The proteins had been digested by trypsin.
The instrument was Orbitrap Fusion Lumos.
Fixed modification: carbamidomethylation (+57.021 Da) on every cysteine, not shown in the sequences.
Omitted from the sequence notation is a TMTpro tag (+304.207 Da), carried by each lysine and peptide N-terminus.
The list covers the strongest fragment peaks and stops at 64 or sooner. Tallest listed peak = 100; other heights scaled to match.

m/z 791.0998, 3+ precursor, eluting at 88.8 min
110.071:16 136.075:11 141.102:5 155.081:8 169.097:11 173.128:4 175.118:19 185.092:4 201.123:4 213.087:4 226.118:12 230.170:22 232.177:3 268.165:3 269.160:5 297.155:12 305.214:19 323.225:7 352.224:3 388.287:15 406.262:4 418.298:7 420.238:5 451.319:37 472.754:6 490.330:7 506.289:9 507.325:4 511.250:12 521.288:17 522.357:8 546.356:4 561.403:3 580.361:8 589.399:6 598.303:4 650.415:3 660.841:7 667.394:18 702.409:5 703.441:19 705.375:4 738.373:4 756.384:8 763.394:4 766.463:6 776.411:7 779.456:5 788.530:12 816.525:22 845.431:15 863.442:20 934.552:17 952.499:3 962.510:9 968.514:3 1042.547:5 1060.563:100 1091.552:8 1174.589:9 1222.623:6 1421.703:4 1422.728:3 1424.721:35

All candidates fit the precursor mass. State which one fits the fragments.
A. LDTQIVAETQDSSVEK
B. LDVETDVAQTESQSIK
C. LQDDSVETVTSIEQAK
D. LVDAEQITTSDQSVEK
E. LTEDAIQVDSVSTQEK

Answer: C
Matched b and y ion counts: 5 for A, 2 for B, 10 for C, 5 for D and 3 for E.

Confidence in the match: very high
Fragment assignments: 305.214 is intact tag | 418.298 is b_1 | 451.319 is y_1 | 522.357 is y_2 | 546.356 is b_2 | 650.415 is y_3 | 776.411 is b_4 | 779.456 is y_4 | 845.431 is b_5-H2O | 863.442 is b_5 | 962.510 is b_6 | 1091.552 is b_7 | 1174.589 is b_8-H2O